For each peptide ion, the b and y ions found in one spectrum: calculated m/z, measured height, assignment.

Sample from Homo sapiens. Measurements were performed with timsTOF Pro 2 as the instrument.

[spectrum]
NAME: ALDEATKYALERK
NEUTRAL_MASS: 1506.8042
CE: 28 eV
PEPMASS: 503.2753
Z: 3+
#Peak m/z;Int.;label
662.349;100;y11^2
718.891;32;y12^2
779.441;32;y6
454.272;26;y7^2
504.795;25;y8^2
604.835;25;y10^2
540.314;21;y9^2
500.235;21;b5
601.283;20;b6
303.214;19;y2
300.155;18;b3
1008.584;17;y8
432.257;17;y3
545.341;16;y4
616.378;15;y5
390.224;11;y6^2
1079.621;10;y9
729.378;9;b7
429.198;8;b4
907.536;7;y7

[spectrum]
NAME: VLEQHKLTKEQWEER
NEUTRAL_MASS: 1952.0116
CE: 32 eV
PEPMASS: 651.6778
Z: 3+
#Peak m/z;Int.;label
502.743;100;y7^2
806.416;98;y12^2
603.846;76;b10^2
433.204;68;y3
673.857;65;y10^2
553.267;60;y8^2
304.162;59;y2
1105.527;47;y8
870.937;26;y13^2
470.261;25;b4
876.385;8;y6
927.479;8;y14^2

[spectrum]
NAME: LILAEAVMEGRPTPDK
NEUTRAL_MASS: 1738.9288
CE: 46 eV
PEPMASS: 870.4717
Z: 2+
#Peak m/z;Int.;label
899.458;100;y8
262.140;63;y2
1129.567;56;y10
340.259;49;b3
411.297;47;b4
557.293;44;y5
770.416;42;y7
540.339;34;b5
1030.499;33;y9
1381.751;32;b13
1400.684;30;y13
970.528;27;b9
611.376;26;b6
1329.647;18;y12
1183.650;13;b11
841.485;11;b8
1200.604;7;y11

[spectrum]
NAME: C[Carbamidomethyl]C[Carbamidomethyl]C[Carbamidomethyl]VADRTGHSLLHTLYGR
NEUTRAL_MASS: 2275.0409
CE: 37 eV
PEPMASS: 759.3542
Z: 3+
#Peak m/z;Int.;label
746.394;100;y6
709.292;95;b12^2
848.948;84;y15^2
765.834;52;b13^2
755.916;45;y13^2
834.364;42;b14^2
609.234;40;b10^2
481.099;40;b3
898.482;38;y16^2
978.497;36;y17^2
972.562;28;y8
1304.493;28;b11
609.336;27;y5
652.750;27;b11^2
373.701;22;y6^2
508.288;22;y4
859.478;20;y7
1217.461;19;b10
1080.402;11;b9
1059.595;4;y9

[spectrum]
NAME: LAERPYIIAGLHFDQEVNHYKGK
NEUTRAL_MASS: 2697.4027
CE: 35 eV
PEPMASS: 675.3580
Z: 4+
#Peak m/z;Int.;label
871.934;100;y15^2
730.388;86;b6
1217.591;83;y10
843.472;73;b7
332.229;72;y3
751.363;69;y12^2
956.556;69;b8
422.240;68;b7^2
928.476;67;y16^2
741.417;62;b13^2
862.960;60;b15^2
977.015;58;b17^2
365.698;57;b6^2
1034.036;57;b18^2
495.293;55;y4
682.833;54;y11^2
609.299;53;y10^2
632.352;53;y5
470.272;50;b4
836.416;49;y14^2
927.481;49;b16^2
1084.615;45;b10
1334.758;41;b12
478.782;39;b8^2
845.463;39;y7
746.394;36;y6
1197.699;36;b11
974.505;27;y8
1027.594;27;b9
373.701;16;y6^2

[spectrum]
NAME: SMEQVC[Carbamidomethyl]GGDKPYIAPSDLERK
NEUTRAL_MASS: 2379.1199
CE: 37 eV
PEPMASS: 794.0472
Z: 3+
#Peak m/z;Int.;label
844.452;100;y7
733.326;65;b13^2
903.446;61;y16^2
575.249;51;b5
1092.445;45;b10
708.896;43;y12^2
1028.573;39;y9
747.400;39;y6
676.784;35;b12^2
952.980;35;y17^2
422.730;34;y7^2
1081.531;34;y19^2
794.920;33;y14^2
964.350;30;b9
458.248;29;y8^2
545.341;29;y4
915.489;27;y8
476.181;26;b4
849.323;24;b8
303.214;22;y2
1288.690;22;y11
348.122;21;b3
735.280;19;b6
1465.645;18;b13
1352.561;17;b12
1191.637;9;y10
1536.682;9;b14
514.790;5;y9^2
660.367;4;y5
823.431;4;y15^2

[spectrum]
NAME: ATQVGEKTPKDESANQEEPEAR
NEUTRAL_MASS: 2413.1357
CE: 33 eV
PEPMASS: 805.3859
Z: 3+
#Peak m/z;Int.;label
972.438;100;y8
1007.969;95;y18^2
730.337;82;y6
601.294;77;y5
858.395;71;y7
907.432;71;b17^2
686.341;65;b13^2
1374.577;65;y12
1057.503;63;y19^2
472.251;60;y4
1085.001;55;b20^2
1043.475;31;y9
1442.712;10;b14
175.119;9;y1
815.426;9;b8
1684.814;9;b16

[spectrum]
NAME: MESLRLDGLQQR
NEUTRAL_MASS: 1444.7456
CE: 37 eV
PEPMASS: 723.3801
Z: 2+
#Peak m/z;Int.;label
845.419;100;b7
601.342;85;y5
716.369;76;y6
829.453;75;y7
730.392;72;b6
617.308;67;b5
1271.641;44;b11

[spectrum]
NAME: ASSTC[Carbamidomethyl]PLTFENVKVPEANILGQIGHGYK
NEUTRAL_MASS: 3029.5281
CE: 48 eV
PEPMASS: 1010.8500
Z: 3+
#Peak m/z;Int.;label
973.470;100;b18^2
507.187;71;b5
1094.482;70;b10
674.362;66;y6
969.034;66;y18^2
1264.147;64;b24^2
818.371;63;b8
1030.012;62;b19^2
1262.682;58;y23^2
543.309;57;y10^2
972.526;47;y9
561.278;45;y5
859.442;45;y8
1342.697;45;y24^2
748.896;39;y14^2
802.421;25;y7

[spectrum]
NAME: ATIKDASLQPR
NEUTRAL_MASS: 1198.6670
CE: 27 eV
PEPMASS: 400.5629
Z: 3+
#Peak m/z;Int.;label
457.756;100;y8^2
786.410;94;y7
272.172;71;y2
400.230;61;y3
513.314;54;y4
671.383;38;y6
529.298;36;b5
600.335;36;b6
687.367;29;b7

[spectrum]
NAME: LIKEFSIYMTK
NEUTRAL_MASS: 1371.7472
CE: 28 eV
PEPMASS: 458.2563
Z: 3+
#Peak m/z;Int.;label
573.797;100;y9^2
889.449;99;y7
248.160;73;y2
742.380;52;y6
655.348;50;y5
542.264;43;y4
1018.491;36;y8
718.413;29;b6

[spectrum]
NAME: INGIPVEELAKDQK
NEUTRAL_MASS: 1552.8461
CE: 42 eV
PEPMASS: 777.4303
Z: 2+
#Peak m/z;Int.;label
518.293;100;y4
589.330;89;y5
1156.621;87;y10
702.414;77;y6
1059.568;72;y9
398.240;68;b4
1036.567;67;b10
390.198;65;y3
965.530;62;b9
285.156;61;b3
1279.689;60;b12
960.500;52;y8
1326.726;50;y12
831.457;48;y7
594.361;36;b6

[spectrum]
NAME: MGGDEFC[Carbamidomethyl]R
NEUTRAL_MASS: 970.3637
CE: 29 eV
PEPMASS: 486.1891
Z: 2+
#Peak m/z;Int.;label
335.150;100;y2
783.309;93;y6
482.218;58;y3
490.160;52;b5
840.331;51;y7
726.288;46;y5
611.261;45;y4